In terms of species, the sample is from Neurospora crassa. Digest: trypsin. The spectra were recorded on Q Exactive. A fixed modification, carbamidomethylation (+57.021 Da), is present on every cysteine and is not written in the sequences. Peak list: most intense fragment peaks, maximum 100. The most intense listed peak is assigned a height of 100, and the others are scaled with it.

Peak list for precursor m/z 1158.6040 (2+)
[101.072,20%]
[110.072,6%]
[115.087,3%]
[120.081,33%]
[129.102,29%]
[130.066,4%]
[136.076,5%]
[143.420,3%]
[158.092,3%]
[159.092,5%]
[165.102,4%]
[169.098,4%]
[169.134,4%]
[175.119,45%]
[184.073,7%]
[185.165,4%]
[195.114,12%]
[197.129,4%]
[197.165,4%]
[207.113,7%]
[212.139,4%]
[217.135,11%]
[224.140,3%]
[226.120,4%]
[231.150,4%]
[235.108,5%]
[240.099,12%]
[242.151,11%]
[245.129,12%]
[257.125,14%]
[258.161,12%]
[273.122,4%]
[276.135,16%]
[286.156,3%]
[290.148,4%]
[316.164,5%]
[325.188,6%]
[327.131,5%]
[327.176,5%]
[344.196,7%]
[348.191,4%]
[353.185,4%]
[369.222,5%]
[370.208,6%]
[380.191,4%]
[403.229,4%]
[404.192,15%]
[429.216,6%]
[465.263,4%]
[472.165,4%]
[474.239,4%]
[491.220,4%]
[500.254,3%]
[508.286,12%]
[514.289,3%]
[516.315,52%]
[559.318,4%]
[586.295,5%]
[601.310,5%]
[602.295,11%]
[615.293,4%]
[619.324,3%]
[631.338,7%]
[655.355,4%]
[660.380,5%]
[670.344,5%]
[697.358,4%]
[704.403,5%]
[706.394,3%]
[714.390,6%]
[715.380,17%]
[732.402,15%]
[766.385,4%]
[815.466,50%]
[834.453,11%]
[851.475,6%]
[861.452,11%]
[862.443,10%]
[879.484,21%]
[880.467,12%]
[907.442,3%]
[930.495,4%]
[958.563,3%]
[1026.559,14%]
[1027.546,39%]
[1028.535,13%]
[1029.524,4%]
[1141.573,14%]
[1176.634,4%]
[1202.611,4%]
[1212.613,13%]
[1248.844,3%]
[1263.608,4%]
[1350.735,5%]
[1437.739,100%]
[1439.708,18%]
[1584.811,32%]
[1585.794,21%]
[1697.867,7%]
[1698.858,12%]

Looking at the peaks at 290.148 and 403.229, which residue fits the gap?
The distance between the peaks is 113.081, which fits the residue mass of leucine or isoleucine (L/I), 113.084.

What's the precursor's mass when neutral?
The neutral mass is 2315.193 Da, from (m/z − 1.00728) × 2.

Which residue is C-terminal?
R = arginine.

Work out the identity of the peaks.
[(175.119, "y1"), (290.148, "y2"), (403.229, "y3"), (516.315, "y4"), (631.338, "y5"), (815.466, "y7"), (930.495, "y8"), (1027.546, "y9"), (1141.573, "y10"), (1212.613, "y11"), (1437.739, "y13"), (1584.811, "y14"), (1697.867, "y15"), (619.324, "b5"), (732.402, "b6"), (879.484, "b7"), (158.092, "y1-NH3"), (273.122, "y2-NH3"), (474.239, "b4-NH3"), (601.310, "b5-H2O"), (602.295, "b5-NH3"), (714.390, "b6-H2O"), (715.380, "b6-NH3"), (861.452, "b7-H2O"), (862.443, "b7-NH3"), (851.475, "a7"), (207.113, "SF-CO internal"), (217.135, "FP-CO internal"), (226.120, "PQ internal"), (235.108, "SF internal"), (242.151, "QL internal"), (245.129, "FP internal"), (257.125, "QQ internal"), (276.135, "FQ internal"), (327.131, "NPD internal"), (370.208, "QQL internal"), (404.192, "FQQ internal"), (101.072, "Imm-Q"), (120.081, "Imm-F"), (1698.858, "y15 isotope")]

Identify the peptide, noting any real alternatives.
KSFQQLFPQANPDALDLLDR (confident)

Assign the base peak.
m/z 1437.739 is y13: the last 13 residues (PQANPDALDLLDR), charge 1+.

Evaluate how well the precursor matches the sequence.
Using the theoretical m/z of 1158.6028, one obtains an error of +1.1 ppm.

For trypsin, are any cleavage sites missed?
After K1; 1 in total.